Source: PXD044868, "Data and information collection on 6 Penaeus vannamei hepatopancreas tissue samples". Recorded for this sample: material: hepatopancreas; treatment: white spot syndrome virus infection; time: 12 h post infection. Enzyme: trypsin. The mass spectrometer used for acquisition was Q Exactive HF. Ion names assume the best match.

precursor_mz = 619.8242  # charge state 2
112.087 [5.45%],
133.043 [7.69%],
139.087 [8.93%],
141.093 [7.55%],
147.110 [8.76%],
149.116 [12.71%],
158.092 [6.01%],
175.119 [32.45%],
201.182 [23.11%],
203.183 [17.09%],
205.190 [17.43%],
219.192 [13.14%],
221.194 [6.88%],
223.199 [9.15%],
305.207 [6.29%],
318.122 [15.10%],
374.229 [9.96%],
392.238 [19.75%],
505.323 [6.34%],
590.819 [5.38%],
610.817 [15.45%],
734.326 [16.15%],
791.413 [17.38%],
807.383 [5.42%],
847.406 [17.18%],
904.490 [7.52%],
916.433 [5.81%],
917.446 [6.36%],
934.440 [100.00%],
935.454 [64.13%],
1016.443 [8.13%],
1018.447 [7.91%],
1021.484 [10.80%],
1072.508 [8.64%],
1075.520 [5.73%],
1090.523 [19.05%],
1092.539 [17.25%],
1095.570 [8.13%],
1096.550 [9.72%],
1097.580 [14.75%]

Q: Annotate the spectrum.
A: 112.087 R-NH3 immonium | 133.043 C(cam) immonium | 158.092 y1-NH3 | 175.119 y1 | 318.122 y2-NH3 | 392.238 b1 | 505.323 b2 | 610.817 precursor-H2O++ | 734.326 y6 | 791.413 b5 | 847.406 y7 | 904.490 b6

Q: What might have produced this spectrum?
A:
- (itraq8)-SLDGNLC(cam)R - firm

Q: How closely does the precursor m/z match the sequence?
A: Calculation gives m/z 619.8269, hence an error of -4.3 ppm.

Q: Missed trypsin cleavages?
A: None present.